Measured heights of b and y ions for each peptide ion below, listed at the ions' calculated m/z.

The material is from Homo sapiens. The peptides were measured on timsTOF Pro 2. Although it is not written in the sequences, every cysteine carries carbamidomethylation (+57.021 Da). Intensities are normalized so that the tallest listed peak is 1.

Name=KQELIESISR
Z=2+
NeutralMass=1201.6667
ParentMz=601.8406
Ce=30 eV
|mz|relative abundance|Annotation|
|:---|:---|:---|
|386.203|0.771|b3|
|462.267|0.448|y4|
|499.287|0.365|b4|
|591.310|0.490|y5|
|612.372|0.271|b5|
|704.394|1.000|y6|
|741.414|0.406|b6|
|817.478|0.448|y7|
|828.446|0.260|b7|
|946.520|0.698|y8|
|1074.579|0.781|y9|

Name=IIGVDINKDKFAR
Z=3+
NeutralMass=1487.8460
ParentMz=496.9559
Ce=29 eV
|mz|relative abundance|Annotation|
|:---|:---|:---|
|227.175|0.056|b2|
|382.724|0.068|y6++|
|393.224|0.051|y3|
|439.746|0.059|y7++|
|496.288|0.065|y8++|
|521.319|0.082|y4|
|553.801|0.116|y9++|
|603.336|0.047|y10++|
|631.846|1.000|y11++|
|636.346|0.183|y5|
|688.388|0.292|y12++|
|764.441|0.082|y6|
|878.484|0.195|y7|
|991.568|0.038|y8|
|1106.595|0.039|y9|
|1205.664|0.029|y10|
|1262.685|0.020|y11|

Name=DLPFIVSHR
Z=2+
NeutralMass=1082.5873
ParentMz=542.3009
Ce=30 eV
|mz|relative abundance|Annotation|
|:---|:---|:---|
|312.178|0.511|y2|
|326.171|0.145|b3|
|399.210|0.333|y3|
|473.239|0.124|b4|
|498.278|0.591|y4|
|586.324|0.215|b5|
|611.362|0.339|y5|
|758.431|0.430|y6|
|855.484|1.000|y7|
|909.483|0.301|b8|

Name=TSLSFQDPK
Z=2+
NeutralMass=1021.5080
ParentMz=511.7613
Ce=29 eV
|mz|relative abundance|Annotation|
|:---|:---|:---|
|244.166|0.231|y2|
|302.171|0.041|b3|
|359.193|0.093|y3|
|389.203|0.065|b4|
|487.251|0.167|y4|
|536.271|0.053|b5|
|634.320|0.264|y5|
|721.352|1.000|y6|
|779.357|0.036|b7|
|834.436|0.602|y7|
|876.410|0.020|b8|
|921.468|0.163|y8|

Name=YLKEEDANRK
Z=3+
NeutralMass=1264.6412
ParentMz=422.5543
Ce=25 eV
|mz|relative abundance|Annotation|
|:---|:---|:---|
|244.651|0.160|y4++|
|277.155|0.050|b2|
|303.214|0.141|y2|
|366.685|0.158|y6++|
|417.257|0.255|y3|
|431.207|0.211|y7++|
|488.294|0.388|y4|
|495.254|1.000|y8++|
|534.292|0.091|b4|
|551.796|0.852|y9++|
|560.275|0.090|b9++|
|603.321|0.228|y5|
|663.335|0.166|b5|
|732.363|0.344|y6|
|778.362|0.090|b6|
|849.399|0.060|b7|
|861.406|0.632|y7|
|989.501|0.020|y8|

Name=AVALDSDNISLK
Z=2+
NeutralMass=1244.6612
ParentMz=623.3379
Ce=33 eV
|mz|relative abundance|Annotation|
|:---|:---|:---|
|242.150|0.147|b3|
|347.229|0.103|y3|
|355.234|0.110|b4|
|470.261|0.052|b5|
|557.293|0.021|b6|
|574.356|0.047|y5|
|689.383|0.293|y6|
|776.415|0.231|y7|
|786.363|0.112|b8|
|891.442|1.000|y8|
|899.447|0.021|b9|
|986.479|0.078|b10|
|1004.526|0.233|y9|
|1075.563|0.472|y10|

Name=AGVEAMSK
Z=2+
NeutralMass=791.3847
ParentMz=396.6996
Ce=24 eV
|mz|relative abundance|Annotation|
|:---|:---|:---|
|228.134|0.068|b3|
|234.145|0.093|y2|
|357.177|0.082|b4|
|365.185|0.147|y3|
|436.222|0.304|y4|
|565.265|0.840|y5|
|646.286|0.091|b7|
|664.333|0.516|y6|
|721.355|1.000|y7|

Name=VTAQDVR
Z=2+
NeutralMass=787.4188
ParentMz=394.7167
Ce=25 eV
|mz|relative abundance|Annotation|
|:---|:---|:---|
|274.187|0.152|y2|
|389.214|0.113|y3|
|400.219|0.031|b4|
|515.246|0.006|b5|
|517.273|0.292|y4|
|588.310|1.000|y5|
|689.358|0.714|y6|

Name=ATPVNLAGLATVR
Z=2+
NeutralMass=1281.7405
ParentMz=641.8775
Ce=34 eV
|mz|relative abundance|Annotation|
|:---|:---|:---|
|375.235|0.761|y3|
|446.272|0.398|y4|
|559.356|0.239|y5|
|596.340|0.097|b6|
|616.378|0.752|y6|
|687.415|1.000|y7|
|800.499|0.682|y8|
|837.483|0.487|b9|
|914.542|0.734|y9|
|1013.610|0.442|y10|
|1110.663|0.682|y11|

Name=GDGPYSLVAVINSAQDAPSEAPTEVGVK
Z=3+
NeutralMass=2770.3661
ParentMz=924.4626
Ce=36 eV
|mz|relative abundance|Annotation|
|:---|:---|:---|
|303.203|0.338|y3|
|490.193|0.299|b5|
|531.314|0.344|y5|
|557.293|1.000|y11++|
|577.225|0.268|b6|
|592.812|0.580|y12++|
|690.309|0.388|b7|
|714.354|0.140|y14++|
|729.414|0.573|y7|
|749.873|0.064|y15++|
|789.378|0.414|b8|
|793.389|0.363|y16++|
|800.451|0.904|y8|
|850.410|0.338|y17++|
|860.415|0.554|b9|
|906.952|0.592|y18++|
|929.494|0.153|y9|
|956.487|0.357|y19++|
|959.483|0.841|b10|
|992.005|0.369|y20++|
|1016.526|0.471|y10|
|1041.539|0.280|y21++|
|1072.567|0.497|b11|
|1113.579|0.847|y11|
|1184.616|0.274|y12|
|1186.610|0.159|b12|
|1273.642|0.153|b13|
|1299.643|0.299|y13|
|1344.679|0.458|b14|
|1427.701|0.159|y14|
|1658.802|0.255|b17|

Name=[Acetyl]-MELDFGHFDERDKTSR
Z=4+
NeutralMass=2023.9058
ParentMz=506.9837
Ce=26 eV
|mz|relative abundance|Annotation|
|:---|:---|:---|
|303.101|0.270|b2|
|381.714|0.546|y6++|
|446.236|0.766|y7++|
|503.749|0.525|y8++|
|577.283|0.447|y9++|
|645.813|0.354|y10++|
|674.324|0.993|y11++|
|710.304|0.397|b11++|
|747.858|0.738|y12++|
|805.371|1.000|y13++|
|831.865|0.071|b13++|
|861.913|0.695|y14++|
|891.464|0.390|y7|

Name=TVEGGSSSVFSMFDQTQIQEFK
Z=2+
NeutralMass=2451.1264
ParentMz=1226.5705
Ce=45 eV
|mz|relative abundance|Annotation|
|:---|:---|:---|
|294.181|0.847|y2|
|423.224|0.600|y3|
|531.241|1.000|b6|
|551.282|0.670|y4|
|618.273|0.788|b7|
|664.366|0.588|y5|
|705.305|0.259|b8|
|792.425|0.141|y6|
|804.373|0.729|b9|
|893.473|0.894|y7|
|951.442|0.577|b10|
|1038.474|0.753|b11|
|1136.558|0.635|y9|
|1169.514|0.882|b12|
|1283.627|0.953|y10|
|1316.583|0.553|b13|
|1501.699|0.318|y12|
|1648.768|0.306|y13|
|1660.716|0.282|b16|

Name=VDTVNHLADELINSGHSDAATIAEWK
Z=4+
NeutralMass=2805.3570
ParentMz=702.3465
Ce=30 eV
|mz|relative abundance|Annotation|
|:---|:---|:---|
|533.272|0.940|y4|
|547.759|0.494|b10++|
|604.301|0.832|b11++|
|666.321|0.398|b6|
|686.828|0.759|y13++|
|743.850|0.711|y14++|
|747.404|0.145|y6|
|779.405|0.289|b7|
|800.392|1.000|y15++|
|818.441|0.542|y7|
|850.442|0.265|b8|
|856.934|0.470|y16++|
|858.421|0.614|b16++|
|921.455|0.759|y17++|
|965.469|0.530|b9|
|1014.487|0.663|y19++|
|1071.029|0.747|y20++|
|1094.511|0.650|b10|
|1207.595|0.169|b11|